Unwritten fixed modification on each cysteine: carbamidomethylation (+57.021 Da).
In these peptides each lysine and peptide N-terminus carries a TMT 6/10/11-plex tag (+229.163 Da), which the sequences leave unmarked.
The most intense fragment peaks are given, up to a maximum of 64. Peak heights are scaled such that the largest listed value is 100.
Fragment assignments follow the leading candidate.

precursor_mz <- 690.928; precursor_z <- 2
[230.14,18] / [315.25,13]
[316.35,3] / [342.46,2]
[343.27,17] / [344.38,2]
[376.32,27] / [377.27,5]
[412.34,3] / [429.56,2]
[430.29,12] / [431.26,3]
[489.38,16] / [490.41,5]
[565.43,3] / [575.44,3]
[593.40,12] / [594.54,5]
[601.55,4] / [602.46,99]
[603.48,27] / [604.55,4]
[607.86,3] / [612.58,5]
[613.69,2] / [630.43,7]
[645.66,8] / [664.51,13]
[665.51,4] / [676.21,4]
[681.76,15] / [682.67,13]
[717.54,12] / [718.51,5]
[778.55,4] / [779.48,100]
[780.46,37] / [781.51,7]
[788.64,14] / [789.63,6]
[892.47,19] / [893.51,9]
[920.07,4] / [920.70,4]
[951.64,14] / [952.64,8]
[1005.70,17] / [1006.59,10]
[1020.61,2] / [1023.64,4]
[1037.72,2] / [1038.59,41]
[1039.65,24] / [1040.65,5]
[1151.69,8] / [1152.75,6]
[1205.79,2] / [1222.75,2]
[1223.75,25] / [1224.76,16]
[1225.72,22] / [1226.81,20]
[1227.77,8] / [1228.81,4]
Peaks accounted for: a1 = 315.25; b1 = 343.27; y1 = 376.32; y1 13C = 377.27; b2-H2O = 412.34; b2 = 430.29; b2 13C = 431.26; y2 = 489.38; y2 13C = 490.41; a3 = 565.43; b3-H2O = 575.44; b3 = 593.40; b3 13C = 594.54; y3 = 602.46; y3 13C = 603.48; b4 = 664.51; b4 13C = 665.51; y4 = 717.54; y4 13C = 718.51; b5 = 779.48; b5 13C = 780.46; y5 = 788.64; y5 13C = 789.63; b6 = 892.47; b6 13C = 893.51; y6 = 951.64; y6 13C = 952.64; b7 = 1005.70; b7 13C = 1006.59; y7-H2O = 1020.61; y7 = 1038.59; y7 13C = 1039.65
Ranked matches:
1. ISYADLLK [99%]
Modified residues: only the fixed ones; Formula: C59[13C]8H111N11[15N]2O17; Calculated monoisotopic mass: 1379.8430 Da; Matched intensity: 71%; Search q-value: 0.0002; Neutral mass: 1379.841 Da

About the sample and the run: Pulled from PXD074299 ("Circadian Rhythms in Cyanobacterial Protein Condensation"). Taxonomy: Synechococcus elongatus PCC 7942 = FACHB-805. The protein sample was treated with trypsin for digestion. Fragmentation by CID; spectra measured on Orbitrap Fusion Lumos. Low-resolution MS/MS; allow 0.5 m/z on fragment masses.